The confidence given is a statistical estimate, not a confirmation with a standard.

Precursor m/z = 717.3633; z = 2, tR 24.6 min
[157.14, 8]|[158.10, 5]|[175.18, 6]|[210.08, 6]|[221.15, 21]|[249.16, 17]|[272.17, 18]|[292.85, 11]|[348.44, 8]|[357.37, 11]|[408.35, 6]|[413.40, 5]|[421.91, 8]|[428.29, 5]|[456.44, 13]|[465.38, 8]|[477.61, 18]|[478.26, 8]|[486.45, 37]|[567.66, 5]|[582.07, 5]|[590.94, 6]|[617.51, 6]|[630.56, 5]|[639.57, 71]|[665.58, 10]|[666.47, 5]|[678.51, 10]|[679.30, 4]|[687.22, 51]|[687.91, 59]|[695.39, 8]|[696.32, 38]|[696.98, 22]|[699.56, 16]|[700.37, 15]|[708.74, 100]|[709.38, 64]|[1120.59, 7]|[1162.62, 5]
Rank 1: TFVDEEERRPR, probability 99%
Monoisotopic mass: 1432.7059 Da; Bond coverage: 7 of 10; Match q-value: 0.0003; Protein match: RNA editing complex protein MP63 (Tb10.6k15.2310, Q38AE3); Location: 118-128; Neutral mass: 1432.712 Da
Peak labels: p-H2O(2+) 708.74, y5-NH3 696.32, y7(2+) 486.45, a2 221.15, y2 272.17, b2 249.16, y5(2+) 357.37, y1-H2O 157.14, y5-H2O 695.39, b3 or y5-H2O(2+) 348.44, y6(2+) 421.91, y1 175.18, b9(2+) 582.07, y3 428.29, b9 1162.62, b10(2+) 630.56

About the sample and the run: The sample was sourced from Trypanosoma brucei. Recorded for this sample: strain: procyclic form 29-13; material: mitochondrial extract; extract: streptavidin pulldown of biotinylated proteins; genotype: RESC8-TurboID, RESC14 RNAi. Proteolysis was carried out with trypsin. How were the spectra acquired? On Orbitrap Fusion Lumos, using HCD. Fragment masses are of low resolution, good to about 0.5 m/z.